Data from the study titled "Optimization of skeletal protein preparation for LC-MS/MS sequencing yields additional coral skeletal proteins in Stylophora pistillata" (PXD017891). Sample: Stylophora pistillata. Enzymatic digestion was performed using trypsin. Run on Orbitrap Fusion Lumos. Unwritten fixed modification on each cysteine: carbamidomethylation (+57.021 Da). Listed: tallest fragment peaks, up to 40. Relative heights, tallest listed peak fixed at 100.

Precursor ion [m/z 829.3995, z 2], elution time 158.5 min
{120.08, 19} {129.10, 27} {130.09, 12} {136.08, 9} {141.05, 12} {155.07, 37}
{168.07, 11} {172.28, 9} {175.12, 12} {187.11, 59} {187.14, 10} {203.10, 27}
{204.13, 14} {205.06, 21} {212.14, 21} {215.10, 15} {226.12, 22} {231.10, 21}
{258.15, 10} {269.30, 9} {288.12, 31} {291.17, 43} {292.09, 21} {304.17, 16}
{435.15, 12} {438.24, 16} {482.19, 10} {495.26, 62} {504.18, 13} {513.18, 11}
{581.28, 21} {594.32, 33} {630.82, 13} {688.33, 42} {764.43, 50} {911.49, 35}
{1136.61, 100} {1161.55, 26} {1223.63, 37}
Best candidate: TEGM[Oxidation]SPQFGLVGFSGK
Assignment confidence: 0.99
Other contenders: none found
Formula: C73H112N18O24S
Matched intensity: 70%
Species: Stylophora pistillata
Precursor neutral mass: 1656.784 Da
Order taken from the database: T1-E2, P6-Q7, G9-L10, G15-K16
Peaks accounted for:
- 204.13: y2+
- 291.17: y3+
- 438.24: y4+
- 495.26: y5+
- 594.32: y6+
- 764.43: y8+
- 911.49: y9+
- 1136.61: y11+
- 1223.63: y12+
- 231.10: b2+
- 288.12: b3+
- 435.15: b4+
- 129.10: y1-H2O+
- 130.09: y1-NH3+
- 187.11: y2-NH3+
- 504.18: b5-H2O+
- 203.10: a2+
- 205.06: GM[Oxidation] internal
- 226.12: PQ internal
- 292.09: GM[Oxidation]S internal
- 120.08: imm F